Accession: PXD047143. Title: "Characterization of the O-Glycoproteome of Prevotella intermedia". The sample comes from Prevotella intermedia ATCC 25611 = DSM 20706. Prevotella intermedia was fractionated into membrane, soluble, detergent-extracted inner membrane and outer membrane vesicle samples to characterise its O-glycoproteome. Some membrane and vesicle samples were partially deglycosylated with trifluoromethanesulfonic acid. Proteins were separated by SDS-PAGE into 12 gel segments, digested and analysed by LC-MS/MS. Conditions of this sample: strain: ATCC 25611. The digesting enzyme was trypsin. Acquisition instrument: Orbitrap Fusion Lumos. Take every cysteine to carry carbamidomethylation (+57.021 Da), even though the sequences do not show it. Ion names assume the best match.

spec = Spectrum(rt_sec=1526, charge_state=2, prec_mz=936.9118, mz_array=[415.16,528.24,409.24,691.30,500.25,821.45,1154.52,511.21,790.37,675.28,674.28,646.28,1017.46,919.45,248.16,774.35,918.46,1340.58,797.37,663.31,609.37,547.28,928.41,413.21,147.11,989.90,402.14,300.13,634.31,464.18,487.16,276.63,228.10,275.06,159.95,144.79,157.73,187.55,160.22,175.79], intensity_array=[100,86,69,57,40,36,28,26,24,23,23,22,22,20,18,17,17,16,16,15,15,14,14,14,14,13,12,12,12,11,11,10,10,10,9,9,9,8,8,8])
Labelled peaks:
y1 147.11
y2 248.16
b4-H2O 402.14
y5 547.28
y6 634.31
y7 797.37
p-NH3 2+ 928.41
y9 1017.46
y10 1154.52
y12 1340.58
Shortlist:
* GCTTIDAHGYYSGQNTK (confidence 99%)
Chemical formula: C78H117N23O29S
Theoretical neutral mass: 1871.8108 Da
Matched intensity: 18%
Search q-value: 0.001